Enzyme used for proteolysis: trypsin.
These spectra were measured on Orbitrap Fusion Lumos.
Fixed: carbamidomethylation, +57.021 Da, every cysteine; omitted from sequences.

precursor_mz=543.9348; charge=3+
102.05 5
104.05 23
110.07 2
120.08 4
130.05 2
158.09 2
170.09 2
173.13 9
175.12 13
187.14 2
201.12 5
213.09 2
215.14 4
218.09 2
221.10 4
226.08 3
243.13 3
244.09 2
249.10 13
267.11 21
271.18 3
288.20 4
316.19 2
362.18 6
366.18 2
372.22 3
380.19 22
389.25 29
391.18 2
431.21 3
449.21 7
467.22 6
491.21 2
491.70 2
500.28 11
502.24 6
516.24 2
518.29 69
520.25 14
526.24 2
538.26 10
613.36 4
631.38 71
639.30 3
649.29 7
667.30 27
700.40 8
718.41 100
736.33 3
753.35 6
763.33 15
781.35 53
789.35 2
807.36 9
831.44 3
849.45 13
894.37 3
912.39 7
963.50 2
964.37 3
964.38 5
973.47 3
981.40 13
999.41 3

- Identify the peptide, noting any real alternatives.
  EHISAENMSLETLR
Probability correct: 0.99
Could also be: none in contention

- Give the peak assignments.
  175.12 -> y1, 288.20 -> y2, 389.25 -> y3, 518.29 -> y4, 631.38 -> y5, 316.19 -> y5 2+, 718.41 -> y6, 849.45 -> y7, 267.11 -> b2, 380.19 -> b3, 467.22 -> b4, 538.26 -> b5, 667.30 -> b6, 781.35 -> b7, 391.18 -> b7 2+, 912.39 -> b8, 999.41 -> b9, 158.09 -> y1-NH3, 271.18 -> y2-NH3, 372.22 -> y3-NH3, 500.28 -> y4-H2O, 613.36 -> y5-H2O, 700.40 -> y6-H2O, 831.44 -> y7-H2O, 249.10 -> b2-H2O, 362.18 -> b3-H2O, 449.21 -> b4-H2O, 520.25 -> b5-H2O, 649.29 -> b6-H2O, 763.33 -> b7-H2O, 894.37 -> b8-H2O, 981.40 -> b9-H2O, 491.21 -> b9-H2O 2+, 491.70 -> b9-NH3 2+, 102.05 -> a1, 753.35 -> a7, 173.13 -> internal IS-CO, 187.14 -> internal TL-CO, 201.12 -> internal IS, 215.14 -> internal TL, 226.08 -> internal EN-H2O, 243.13 -> internal LE, 244.09 -> internal EN, 104.05 -> immonium M, 110.07 -> immonium H